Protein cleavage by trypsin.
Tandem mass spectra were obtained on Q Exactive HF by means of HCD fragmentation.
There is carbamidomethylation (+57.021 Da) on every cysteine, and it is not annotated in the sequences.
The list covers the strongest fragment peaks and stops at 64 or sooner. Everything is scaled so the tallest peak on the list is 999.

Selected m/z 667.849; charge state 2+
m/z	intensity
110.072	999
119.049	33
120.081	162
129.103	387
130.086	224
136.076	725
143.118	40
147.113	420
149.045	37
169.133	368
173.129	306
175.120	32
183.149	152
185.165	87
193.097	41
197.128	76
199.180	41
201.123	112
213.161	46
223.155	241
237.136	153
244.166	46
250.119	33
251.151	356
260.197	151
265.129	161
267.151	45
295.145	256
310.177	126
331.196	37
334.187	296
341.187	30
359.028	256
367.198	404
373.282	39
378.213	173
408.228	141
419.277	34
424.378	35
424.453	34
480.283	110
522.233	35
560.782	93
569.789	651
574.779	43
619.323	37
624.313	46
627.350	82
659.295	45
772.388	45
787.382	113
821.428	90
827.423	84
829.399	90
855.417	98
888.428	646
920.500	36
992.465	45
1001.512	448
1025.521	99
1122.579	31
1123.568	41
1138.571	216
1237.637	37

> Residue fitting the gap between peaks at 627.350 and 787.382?
A gap of 160.032 fits cysteine (C) with carbamidomethylation, residue mass 160.031.

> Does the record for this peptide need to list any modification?
Modifications to report: none.

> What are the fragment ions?
immonium H = 110.072; immonium Y = 136.076; y9++ = 569.789; y7+ = 888.428; y8+ = 1001.512; y1+ = 147.113; y3+ = 367.198; y1-H2O+ = 129.103; a2+ = 169.133; internal HL = 251.151; b3+ = 334.187; internal HL-CO = 223.155; y1-NH3+ = 130.086; y9+ = 1138.571; immonium F = 120.081; internal VH = 237.136; y2+ = 310.177; y6+ = 787.382; y4+ = 480.283; b9+ = 1025.521; b7+ = 855.417; y9-H2O++ = 560.782; a7+ = 827.423; y5+ = 627.350; b2+ = 197.128; y10++ = 619.323; y10+ = 1237.637

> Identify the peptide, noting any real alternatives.
PVHLTCFIGYK
Assignment confidence: 99%
Next best: none

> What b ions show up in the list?
b2, b3, b7 and b9.